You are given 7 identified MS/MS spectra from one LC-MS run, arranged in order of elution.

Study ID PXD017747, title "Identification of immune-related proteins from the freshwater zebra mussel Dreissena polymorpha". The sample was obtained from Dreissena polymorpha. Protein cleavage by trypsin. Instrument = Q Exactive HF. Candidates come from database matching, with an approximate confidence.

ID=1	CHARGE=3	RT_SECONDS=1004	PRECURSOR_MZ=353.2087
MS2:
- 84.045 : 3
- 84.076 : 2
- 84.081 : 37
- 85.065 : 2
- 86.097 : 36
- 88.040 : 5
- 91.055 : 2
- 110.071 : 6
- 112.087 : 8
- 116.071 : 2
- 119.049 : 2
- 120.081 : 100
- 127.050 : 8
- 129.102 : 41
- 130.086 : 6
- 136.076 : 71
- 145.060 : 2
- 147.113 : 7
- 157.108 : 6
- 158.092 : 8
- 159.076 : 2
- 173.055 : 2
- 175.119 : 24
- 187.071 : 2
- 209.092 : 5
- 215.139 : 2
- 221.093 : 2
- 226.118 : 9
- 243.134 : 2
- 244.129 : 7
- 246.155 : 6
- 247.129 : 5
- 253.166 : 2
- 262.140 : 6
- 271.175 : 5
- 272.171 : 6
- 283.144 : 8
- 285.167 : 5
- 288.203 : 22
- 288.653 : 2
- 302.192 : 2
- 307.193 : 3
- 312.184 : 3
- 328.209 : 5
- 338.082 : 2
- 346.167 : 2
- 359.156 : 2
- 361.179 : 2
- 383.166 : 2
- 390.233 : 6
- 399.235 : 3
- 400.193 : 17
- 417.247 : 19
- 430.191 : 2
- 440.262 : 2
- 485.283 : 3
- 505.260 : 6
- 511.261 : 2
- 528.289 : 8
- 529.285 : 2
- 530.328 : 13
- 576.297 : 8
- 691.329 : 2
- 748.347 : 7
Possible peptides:
- RQDKLELR (confidence 0.99)
Error: +0.3 ppm; Matched intensity: 37%; Bond coverage: 6 of 7; Observed mass: 1056.604 Da
Fragment annotation:
175.119  y1
288.203  y2
417.247  y3
530.328  y4
285.167  b2
400.193  b3
528.289  b4
157.108  y1-H2O
158.092  y1-NH3
271.175  y2-NH3
399.235  y3-H2O
383.166  b3-NH3
511.261  b4-NH3
312.184  b5-H2O^2+
84.045  imm(E-H2O)
84.081  imm(K-NH3)
86.097  imm(L/I)
88.040  imm(D)
112.087  imm(R-NH3)
Looks chimeric with: FYGDADKDK [z=3] - y1 147.113, y2 262.140, y3 390.233, y4 505.260, y5 576.297, y6 691.329, y7 748.347

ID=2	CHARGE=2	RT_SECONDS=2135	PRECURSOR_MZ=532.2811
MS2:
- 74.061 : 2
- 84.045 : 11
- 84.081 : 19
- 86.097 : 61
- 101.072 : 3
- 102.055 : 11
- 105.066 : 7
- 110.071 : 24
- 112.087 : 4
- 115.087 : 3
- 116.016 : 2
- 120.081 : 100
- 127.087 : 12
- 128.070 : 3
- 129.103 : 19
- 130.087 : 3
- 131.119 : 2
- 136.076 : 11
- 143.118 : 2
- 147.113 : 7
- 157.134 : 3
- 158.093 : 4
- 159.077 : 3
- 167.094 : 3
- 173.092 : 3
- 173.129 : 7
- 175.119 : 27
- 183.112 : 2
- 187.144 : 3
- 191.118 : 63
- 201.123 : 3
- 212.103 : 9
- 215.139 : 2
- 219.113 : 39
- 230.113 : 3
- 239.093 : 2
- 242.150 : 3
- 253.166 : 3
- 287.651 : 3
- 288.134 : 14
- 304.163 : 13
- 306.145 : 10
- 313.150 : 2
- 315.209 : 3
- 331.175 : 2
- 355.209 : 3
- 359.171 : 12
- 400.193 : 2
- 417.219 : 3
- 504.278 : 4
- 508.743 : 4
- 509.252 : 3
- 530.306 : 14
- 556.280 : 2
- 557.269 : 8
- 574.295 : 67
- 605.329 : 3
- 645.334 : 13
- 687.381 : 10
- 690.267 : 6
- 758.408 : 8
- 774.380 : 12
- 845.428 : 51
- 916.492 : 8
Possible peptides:
- FASAIPNTSR (confidence 0.99)
Error: +1.7 ppm; Matched intensity: 59%; Bond coverage: 6 of 9; Observed mass: 1062.548 Da
Fragment annotation:
175.119  y1
574.295  y5
287.651  y5^2+
687.381  y6
916.492  y9
219.113  b2
306.145  b3
158.093  y1-NH3
556.280  y5-H2O
557.269  y5-NH3
288.134  b3-H2O
359.171  b4-H2O
191.118  a2
159.077  internal AS
212.103  internal PN
230.113  internal ASA
313.150  internal PNT
74.061  imm(T)
86.097  imm(L/I)
112.087  imm(R-NH3)
120.081  imm(F)

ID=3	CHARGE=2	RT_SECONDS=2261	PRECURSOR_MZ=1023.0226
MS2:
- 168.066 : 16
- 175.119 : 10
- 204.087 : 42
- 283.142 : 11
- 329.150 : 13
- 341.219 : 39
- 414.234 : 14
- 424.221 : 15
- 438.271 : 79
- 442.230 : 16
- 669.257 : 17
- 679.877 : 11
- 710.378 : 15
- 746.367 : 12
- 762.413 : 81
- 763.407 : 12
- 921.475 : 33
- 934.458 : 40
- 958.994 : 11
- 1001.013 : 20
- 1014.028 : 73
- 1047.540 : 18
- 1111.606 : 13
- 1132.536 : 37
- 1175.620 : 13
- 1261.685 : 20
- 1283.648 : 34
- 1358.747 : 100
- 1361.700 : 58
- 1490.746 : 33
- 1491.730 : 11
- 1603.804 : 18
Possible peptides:
- EGAALLEGEKLGDTRQETK (confidence 0.90)
Error: -6.4 ppm; Matched intensity: 51%; Bond coverage: 8 of 18; Observed mass: 2044.031 Da
Fragment annotation:
762.413  y6
934.458  y8
1047.540  y9
1175.620  y10
1361.700  y12
1490.746  y13
1603.804  y14
329.150  b4
442.230  b5
1111.606  b11
1283.648  b13
921.475  y17-NH3^2+
424.221  b5-H2O
414.234  a5
1014.028  parent-H2O^2+

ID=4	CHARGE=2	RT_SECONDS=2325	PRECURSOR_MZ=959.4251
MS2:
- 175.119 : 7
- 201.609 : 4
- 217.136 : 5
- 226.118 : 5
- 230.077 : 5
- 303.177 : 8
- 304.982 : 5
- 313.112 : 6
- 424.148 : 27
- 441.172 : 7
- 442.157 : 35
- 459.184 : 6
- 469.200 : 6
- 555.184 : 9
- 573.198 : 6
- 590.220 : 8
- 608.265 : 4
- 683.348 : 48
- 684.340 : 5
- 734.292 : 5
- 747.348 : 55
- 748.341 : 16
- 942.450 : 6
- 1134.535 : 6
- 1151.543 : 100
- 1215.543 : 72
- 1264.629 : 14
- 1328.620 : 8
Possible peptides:
- QNDTMLPQQDPM[Oxidation]AEQR (confidence 0.90)
Error: -0.0 ppm; Matched intensity: 81%; Bond coverage: 6 of 15; Observed mass: 1916.836 Da
Fragment annotation:
175.119  y1
303.177  y2
747.348  y6
1215.543  y10
608.265  y10^2+
1328.620  y11
459.184  b4
590.220  b5
683.348  y6-CH4SO
1151.543  y10-CH4SO
1264.629  y11-CH4SO
441.172  b4-H2O
442.157  b4-NH3
573.198  b5-NH3
226.118  internal PQ
230.077  internal ND
469.200  internal PQQD

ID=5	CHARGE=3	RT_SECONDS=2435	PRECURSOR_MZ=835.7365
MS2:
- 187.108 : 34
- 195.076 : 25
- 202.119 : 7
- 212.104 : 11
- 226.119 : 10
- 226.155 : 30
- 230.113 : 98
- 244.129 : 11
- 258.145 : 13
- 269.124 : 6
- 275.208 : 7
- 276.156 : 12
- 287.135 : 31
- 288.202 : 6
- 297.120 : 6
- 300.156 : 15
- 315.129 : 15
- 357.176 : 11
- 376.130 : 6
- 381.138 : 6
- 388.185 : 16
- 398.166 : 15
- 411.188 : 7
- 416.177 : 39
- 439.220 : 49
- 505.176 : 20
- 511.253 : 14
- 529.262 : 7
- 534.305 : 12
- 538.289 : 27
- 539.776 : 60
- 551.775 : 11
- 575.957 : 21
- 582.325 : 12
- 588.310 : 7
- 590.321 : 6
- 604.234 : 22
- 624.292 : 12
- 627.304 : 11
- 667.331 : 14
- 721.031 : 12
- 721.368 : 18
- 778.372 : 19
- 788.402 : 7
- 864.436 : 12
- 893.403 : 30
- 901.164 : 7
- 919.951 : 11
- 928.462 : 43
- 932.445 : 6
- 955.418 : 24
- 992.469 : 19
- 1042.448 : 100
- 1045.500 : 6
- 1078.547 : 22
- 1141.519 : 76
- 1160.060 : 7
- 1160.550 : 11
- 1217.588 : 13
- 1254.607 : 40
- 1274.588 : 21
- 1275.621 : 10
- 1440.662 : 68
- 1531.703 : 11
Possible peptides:
- SVGSGFDPKVEQGPQVDEDQMKK (confidence 0.99)
Error: +0.9 ppm; Matched intensity: 18%; Bond coverage: 11 of 22; Observed mass: 2504.188 Da
Fragment annotation:
275.208  y2
534.305  y4
778.372  y6
893.403  y7
992.469  y8
1217.588  y10
1531.703  y13
928.462  y16^2+
1160.060  y21^2+
187.108  b2
244.129  b3
388.185  b5
919.951  y16-NH3^2+
226.119  b3-H2O

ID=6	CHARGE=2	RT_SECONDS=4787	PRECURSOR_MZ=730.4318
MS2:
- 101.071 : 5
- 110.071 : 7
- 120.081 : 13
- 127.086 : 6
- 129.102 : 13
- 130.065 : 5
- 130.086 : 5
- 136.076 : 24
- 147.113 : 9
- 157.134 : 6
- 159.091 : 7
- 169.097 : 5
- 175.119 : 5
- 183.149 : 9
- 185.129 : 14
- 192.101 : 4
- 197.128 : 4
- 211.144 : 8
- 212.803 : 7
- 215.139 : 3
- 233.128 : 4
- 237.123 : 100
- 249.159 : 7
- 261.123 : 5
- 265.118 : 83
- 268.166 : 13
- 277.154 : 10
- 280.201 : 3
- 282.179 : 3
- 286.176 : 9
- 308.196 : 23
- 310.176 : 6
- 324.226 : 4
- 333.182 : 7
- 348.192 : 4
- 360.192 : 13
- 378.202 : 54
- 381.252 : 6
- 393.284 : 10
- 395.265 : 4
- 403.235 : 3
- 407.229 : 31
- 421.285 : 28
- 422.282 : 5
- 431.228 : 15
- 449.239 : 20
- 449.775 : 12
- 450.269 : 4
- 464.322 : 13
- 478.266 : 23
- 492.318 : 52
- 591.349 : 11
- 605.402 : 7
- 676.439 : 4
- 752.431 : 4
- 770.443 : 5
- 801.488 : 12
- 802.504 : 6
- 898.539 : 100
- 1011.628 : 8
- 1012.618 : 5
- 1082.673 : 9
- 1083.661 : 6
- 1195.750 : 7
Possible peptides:
- TYLALPPIIAPYK (confidence 0.99)
Error: +0.3 ppm; Matched intensity: 77%; Bond coverage: 10 of 12; Observed mass: 1458.849 Da
Fragment annotation:
147.113  y1
310.176  y2
407.229  y3
478.266  y4
591.349  y5
801.488  y7
898.539  y8
449.775  y8^2+
1011.628  y9
1195.750  y11
265.118  b2
378.202  b3
449.239  b4
129.102  y1-H2O
130.086  y1-NH3
360.192  b3-H2O
431.228  b4-H2O
237.123  a2
157.134  internal LA-CO
169.097  internal AP
183.149  internal LP-CO
185.129  internal LA
211.144  internal LP
233.128  internal PY-CO
249.159  internal YL-CO
261.123  internal PY
277.154  internal YL
282.179  internal ALP
308.196  internal LPP
324.226  internal PII
348.192  internal YLA
395.265  internal LALP
492.318  internal PPIIA
136.076  imm(Y)

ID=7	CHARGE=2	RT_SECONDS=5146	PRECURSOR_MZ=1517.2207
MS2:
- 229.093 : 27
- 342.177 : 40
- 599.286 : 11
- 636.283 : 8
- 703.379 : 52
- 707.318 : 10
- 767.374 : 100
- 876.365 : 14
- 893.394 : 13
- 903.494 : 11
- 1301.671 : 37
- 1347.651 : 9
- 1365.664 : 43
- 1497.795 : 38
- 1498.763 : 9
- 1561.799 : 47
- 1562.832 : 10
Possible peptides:
- NNLMYAWYDLSTPVPVSDSLPAAM[Oxidation]FSK (confidence 0.90)
Error: -1.0 ppm; Matched intensity: 96%; Bond coverage: 9 of 26; Observed mass: 3032.427 Da
Fragment annotation:
599.286  y5
767.374  y7
1365.664  y13
1561.799  y15
229.093  b2
342.177  b3
636.283  b5
707.318  b6
893.394  b7
703.379  y7-CH4SO
903.494  y9-CH4SO
1301.671  y13-CH4SO
1347.651  y13-H2O
1497.795  y15-CH4SO
876.365  b7-NH3